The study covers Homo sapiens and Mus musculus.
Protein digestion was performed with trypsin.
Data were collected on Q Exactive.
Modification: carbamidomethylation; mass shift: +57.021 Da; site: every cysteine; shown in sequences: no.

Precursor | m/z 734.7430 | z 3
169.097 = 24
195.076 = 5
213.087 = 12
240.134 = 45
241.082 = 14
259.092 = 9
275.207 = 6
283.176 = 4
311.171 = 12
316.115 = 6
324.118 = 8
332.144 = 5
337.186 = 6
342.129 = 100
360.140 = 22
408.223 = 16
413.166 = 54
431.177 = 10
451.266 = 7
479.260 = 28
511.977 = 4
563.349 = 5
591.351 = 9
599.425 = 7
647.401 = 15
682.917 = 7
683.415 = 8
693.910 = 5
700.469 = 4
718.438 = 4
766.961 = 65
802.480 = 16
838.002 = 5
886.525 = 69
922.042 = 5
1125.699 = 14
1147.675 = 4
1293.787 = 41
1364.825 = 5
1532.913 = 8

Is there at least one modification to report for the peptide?
Yep: acetylation on the N-terminus.

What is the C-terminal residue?
The residue is lysine (K).

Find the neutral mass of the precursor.
2201.207 Da, from (m/z − 1.00728) × 3.

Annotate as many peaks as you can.
y2 275.207, y5 599.425, y6 700.469, y10 1125.699, y10²⁺ 563.349, y12 1293.787, y12²⁺ 647.401, y13 1364.825, y13²⁺ 682.917, y14²⁺ 718.438, y15 1532.913, y15²⁺ 766.961, y16²⁺ 802.480, y17²⁺ 838.002, y18²⁺ 886.525, y19²⁺ 922.042, b2 259.092, b3 360.140, b4 431.177, b2-H2O 241.082, b3-H2O 342.129, b4-H2O 413.166, a3 332.144, internal AP 169.097, internal APA 240.134, internal APAA 311.171, internal PAAP 337.186, internal PAAPA 408.223, internal PAAPAA 479.260, y13²⁺ isotope 683.415

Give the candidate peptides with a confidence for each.
(+42.01)-SETAPAAPAAPAPAEKTPVKKK
Match confidence: firm, 99%
Lower-ranked matches: nothing close